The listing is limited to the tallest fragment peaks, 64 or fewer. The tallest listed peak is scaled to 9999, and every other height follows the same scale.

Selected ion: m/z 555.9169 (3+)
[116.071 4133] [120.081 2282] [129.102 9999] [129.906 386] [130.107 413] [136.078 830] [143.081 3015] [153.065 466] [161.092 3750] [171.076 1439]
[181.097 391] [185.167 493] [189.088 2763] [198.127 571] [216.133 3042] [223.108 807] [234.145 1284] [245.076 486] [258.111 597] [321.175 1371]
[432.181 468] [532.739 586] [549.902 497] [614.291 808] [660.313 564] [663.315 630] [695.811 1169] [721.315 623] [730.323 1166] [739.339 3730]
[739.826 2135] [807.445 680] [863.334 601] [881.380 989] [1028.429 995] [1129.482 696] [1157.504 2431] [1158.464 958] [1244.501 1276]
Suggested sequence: STSYNRGDSTFESKS, 0.90
Molecular formula: C68H104N20O29
Share of listed intensity explained: 44%
Backbone bonds with an ion: 6 of 14
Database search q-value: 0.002
From protein: Fibrinogen alpha chain (FGA, P02671)
Residues: 586-600
Protein's organism: Homo sapiens
Neutral mass: 1664.729 Da
Order taken from the database: S1-T2, N5-D8, S9-E12, K14-S15
Interpreted peaks: [(120.081, "imm. F"), (136.078, "imm. Y"), (161.092, "y3^2"), (171.076, "b2-18"), (189.088, "b2"), (216.133, "y2-18"), (234.145, "y2"), (258.111, "b3-18"), (321.175, "y3"), (432.181, "b8-18^2"), (549.902, "prec-18^3"), (614.291, "y11^2"), (695.811, "y12^2"), (730.323, "y13-18^2"), (739.339, "y13^2"), (881.380, "b8")]

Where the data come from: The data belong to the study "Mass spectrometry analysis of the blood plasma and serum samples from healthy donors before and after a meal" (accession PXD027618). In terms of species, the sample is from Homo sapiens. Conditions of this sample: material: blood serum; clinical group: healthy; extract: endogenous peptides (below 10 kDa ultrafiltrate, C18 desalted). Was there a digestion step? No, the peptides were measured without protease treatment. Source instrument: Q Exactive HF.